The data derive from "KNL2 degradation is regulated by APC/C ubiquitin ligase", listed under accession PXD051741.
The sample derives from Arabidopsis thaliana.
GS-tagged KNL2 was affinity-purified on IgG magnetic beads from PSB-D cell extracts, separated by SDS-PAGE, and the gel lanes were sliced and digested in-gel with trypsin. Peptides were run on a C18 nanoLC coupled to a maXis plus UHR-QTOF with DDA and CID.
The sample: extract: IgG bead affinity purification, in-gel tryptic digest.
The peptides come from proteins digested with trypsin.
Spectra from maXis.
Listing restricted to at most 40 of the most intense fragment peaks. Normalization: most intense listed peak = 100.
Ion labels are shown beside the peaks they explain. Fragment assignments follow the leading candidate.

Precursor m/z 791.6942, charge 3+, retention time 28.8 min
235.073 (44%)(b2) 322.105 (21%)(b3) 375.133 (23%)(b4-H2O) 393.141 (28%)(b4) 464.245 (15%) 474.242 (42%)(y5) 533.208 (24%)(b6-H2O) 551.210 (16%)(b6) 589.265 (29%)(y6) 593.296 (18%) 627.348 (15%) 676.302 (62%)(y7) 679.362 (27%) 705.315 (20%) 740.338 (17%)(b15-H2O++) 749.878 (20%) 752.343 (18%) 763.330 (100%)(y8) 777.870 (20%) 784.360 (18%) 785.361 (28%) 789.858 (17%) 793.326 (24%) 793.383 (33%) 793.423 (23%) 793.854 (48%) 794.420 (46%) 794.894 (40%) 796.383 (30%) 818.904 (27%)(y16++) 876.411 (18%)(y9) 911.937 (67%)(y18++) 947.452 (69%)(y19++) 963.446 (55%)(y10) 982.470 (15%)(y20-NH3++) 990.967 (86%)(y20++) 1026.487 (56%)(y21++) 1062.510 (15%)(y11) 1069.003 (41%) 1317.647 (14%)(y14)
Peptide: M[+15.9949]SSASAGEYRPSAVSLSSN[+0.9840]GGGQR
ID confidence: secure, 98%
Intensity explained: 62%; Bond coverage: 14 of 23; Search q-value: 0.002; Order not shown by the fragments: M1-S2, G7-E8, Y9-R10, P11-A13, G20-R24